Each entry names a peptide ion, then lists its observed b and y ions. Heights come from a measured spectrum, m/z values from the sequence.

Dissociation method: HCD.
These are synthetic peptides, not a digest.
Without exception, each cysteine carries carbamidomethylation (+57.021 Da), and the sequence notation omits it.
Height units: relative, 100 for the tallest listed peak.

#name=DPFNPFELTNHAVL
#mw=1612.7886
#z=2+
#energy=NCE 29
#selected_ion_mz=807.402
|| m/z || intensità || assegnazione ||
|| 132.102 || 8 || y1 ||
|| 213.087 || 32 || b2 ||
|| 231.170 || 4 || y2 ||
|| 360.155 || 47 || b3 ||
|| 439.266 || 10 || y4 ||
|| 474.198 || 65 || b4 ||
|| 553.309 || 6 || y5 ||
|| 570.806 || 19 || y10^2 ||
|| 654.357 || 10 || y6 ||
|| 656.801 || 15 || b11^2 ||
|| 692.320 || 19 || b12^2 ||
|| 741.854 || 11 || b13^2 ||
|| 749.888 || 6 || y13^2 ||
|| 767.441 || 14 || y7 ||
|| 847.362 || 6 || b7 ||
|| 896.484 || 11 || y8 ||
|| 1043.552 || 10 || y9 ||
|| 1140.605 || 100 || y10 ||
|| 1254.648 || 24 || y11 ||
|| 1401.716 || 6 || y12 ||
END

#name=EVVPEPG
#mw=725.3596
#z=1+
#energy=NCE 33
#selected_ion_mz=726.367
|| m/z || intensità || assegnazione ||
|| 173.092 || 100 || y2 ||
|| 229.118 || 22 || b2 ||
|| 302.135 || 2 || y3 ||
|| 328.187 || 5 || b3 ||
|| 399.187 || 19 || y4 ||
|| 425.239 || 1 || b4 ||
|| 498.256 || 3 || y5 ||
END

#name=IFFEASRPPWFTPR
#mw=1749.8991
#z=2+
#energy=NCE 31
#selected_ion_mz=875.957
|| m/z || intensità || assegnazione ||
|| 175.119 || 9 || y1 ||
|| 261.160 || 28 || b2 ||
|| 272.172 || 18 || y2 ||
|| 373.219 || 6 || y3 ||
|| 408.228 || 7 || b3 ||
|| 450.740 || 5 || y7^2 ||
|| 520.288 || 6 || y4 ||
|| 528.791 || 2 || y8^2 ||
|| 537.271 || 5 || b4 ||
|| 572.307 || 3 || y9^2 ||
|| 607.825 || 39 || y10^2 ||
|| 672.346 || 2 || y11^2 ||
|| 695.340 || 2 || b6 ||
|| 740.375 || 2 || b12^2 ||
|| 745.881 || 6 || y12^2 ||
|| 803.420 || 6 || y6 ||
|| 819.415 || 7 || y13^2 ||
|| 851.441 || 54 || b7 ||
|| 900.473 || 100 || y7 ||
|| 1231.626 || 4 || b10 ||
|| 1378.694 || 10 || b11 ||
|| 1479.742 || 14 || b12 ||
|| 1576.795 || 2 || b13 ||
END

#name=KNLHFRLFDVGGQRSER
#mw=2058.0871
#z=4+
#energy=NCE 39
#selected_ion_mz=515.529
|| m/z || intensità || assegnazione ||
|| 175.119 || 37 || y1 ||
|| 243.145 || 1 || b2 ||
|| 304.162 || 2 || y2 ||
|| 356.229 || 2 || b3 ||
|| 366.691 || 2 || y6^2 ||
|| 391.194 || 7 || y3 ||
|| 395.202 || 3 || y7^2 ||
|| 398.732 || 1 || b6^2 ||
|| 444.736 || 100 || y8^2 ||
|| 473.920 || 4 || y12^3 ||
|| 502.249 || 7 || y9^2 ||
|| 522.943 || 12 || y13^3 ||
|| 568.629 || 22 || y14^3 ||
|| 575.784 || 4 || y10^2 ||
|| 586.322 || 7 || b9^2 ||
|| 606.324 || 20 || y15^3 ||
|| 632.326 || 10 || y11^2 ||
|| 644.338 || 50 || y16^3 ||
|| 732.375 || 3 || y6 ||
|| 789.396 || 2 || y7 ||
|| 888.465 || 3 || y8 ||
END

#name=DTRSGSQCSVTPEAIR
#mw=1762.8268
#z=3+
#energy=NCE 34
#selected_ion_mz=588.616
|| m/z || intensità || assegnazione ||
|| 175.119 || 16 || y1 ||
|| 217.082 || 4 || b2 ||
|| 288.203 || 2 || y2 ||
|| 293.171 || 29 || y5^2 ||
|| 302.638 || 2 || b6^2 ||
|| 343.695 || 5 || y6^2 ||
|| 359.240 || 15 || y3 ||
|| 366.667 || 9 || b7^2 ||
|| 373.183 || 4 || b3 ||
|| 446.683 || 5 || b8^2 ||
|| 460.215 || 2 || b4 ||
|| 488.283 || 12 || y4 ||
|| 490.199 || 1 || b9^2 ||
|| 517.237 || 7 || b5 ||
|| 585.336 || 100 || y5 ||
|| 590.257 || 5 || b11^2 ||
|| 604.269 || 14 || b6 ||
|| 686.383 || 69 || y6 ||
|| 732.327 || 31 || b7 ||
|| 774.383 || 2 || y14^2 ||
|| 785.452 || 24 || y7 ||
|| 872.484 || 22 || y8 ||
|| 892.358 || 7 || b8 ||
|| 979.390 || 13 || b9 ||
|| 1032.514 || 8 || y9 ||
|| 1078.458 || 5 || b10 ||
|| 1179.506 || 2 || b11 ||
END

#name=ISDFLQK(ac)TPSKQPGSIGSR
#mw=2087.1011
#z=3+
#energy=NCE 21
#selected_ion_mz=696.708
|| m/z || intensità || assegnazione ||
|| 201.123 || 21 || b2 ||
|| 316.150 || 15 || b3 ||
|| 319.172 || 2 || y3 ||
|| 337.185 || 14 || y7^2 ||
|| 463.219 || 22 || b4 ||
|| 465.262 || 3 || y9^2 ||
|| 508.778 || 2 || y10^2 ||
|| 557.304 || 36 || y11^2 ||
|| 576.303 || 19 || b5 ||
|| 607.828 || 35 || y12^2 ||
|| 644.351 || 4 || b11^2 ||
|| 673.363 || 47 || y7 ||
|| 692.881 || 58 || y13^2 ||
|| 704.361 || 9 || b6 ||
|| 708.380 || 30 || b12^2 ||
|| 756.906 || 100 || b13^2 ||
|| 785.417 || 1 || b14^2 ||
|| 801.421 || 7 || y8 ||
|| 813.452 || 69 || y15^2 ||
|| 874.467 || 10 || b7 ||
|| 886.986 || 35 || y16^2 ||
|| 944.500 || 87 || y17^2 ||
|| 957.502 || 4 || b18^2 ||
|| 975.515 || 8 || b8 ||
|| 988.016 || 84 || y18^2 ||
|| 1113.601 || 3 || y11 ||
|| 1287.694 || 3 || b11 ||
|| 1415.753 || 4 || b12 ||
END

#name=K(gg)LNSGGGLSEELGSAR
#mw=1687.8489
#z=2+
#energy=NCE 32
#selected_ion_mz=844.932
|| m/z || intensità || assegnazione ||
|| 175.119 || 14 || y1 ||
|| 246.156 || 5 || y2 ||
|| 333.188 || 4 || y3 ||
|| 356.229 || 18 || b2 ||
|| 390.210 || 16 || y4 ||
|| 470.272 || 12 || b3 ||
|| 503.294 || 21 || y5 ||
|| 557.304 || 8 || b4 ||
|| 632.336 || 12 || y6 ||
|| 671.347 || 8 || b6 ||
|| 761.379 || 12 || y7 ||
|| 841.453 || 4 || b8 ||
|| 848.411 || 29 || y8 ||
|| 961.495 || 8 || y9 ||
|| 1018.516 || 12 || y10 ||
|| 1075.538 || 23 || y11 ||
|| 1132.559 || 57 || y12 ||
|| 1219.591 || 54 || y13 ||
|| 1333.634 || 100 || y14 ||
|| 1446.718 || 23 || y15 ||
END

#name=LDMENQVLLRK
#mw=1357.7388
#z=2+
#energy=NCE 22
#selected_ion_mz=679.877
|| m/z || intensità || assegnazione ||
|| 147.113 || 6 || y1 ||
|| 229.118 || 7 || b2 ||
|| 303.214 || 12 || y2 ||
|| 360.159 || 3 || b3 ||
|| 416.298 || 9 || y3 ||
|| 435.780 || 3 || y7^2 ||
|| 489.201 || 6 || b4 ||
|| 500.301 || 5 || y8^2 ||
|| 529.382 || 14 || y4 ||
|| 565.821 || 100 || y9^2 ||
|| 603.244 || 2 || b5 ||
|| 606.824 || 10 || b10^2 ||
|| 623.335 || 17 || y10^2 ||
|| 628.450 || 10 || y5 ||
|| 731.303 || 2 || b6 ||
|| 756.509 || 6 || y6 ||
|| 830.371 || 5 || b7 ||
|| 870.552 || 15 || y7 ||
|| 943.455 || 3 || b8 ||
|| 999.595 || 7 || y8 ||
|| 1056.539 || 2 || b9 ||
|| 1130.635 || 3 || y9 ||
|| 1212.641 || 6 || b10 ||
END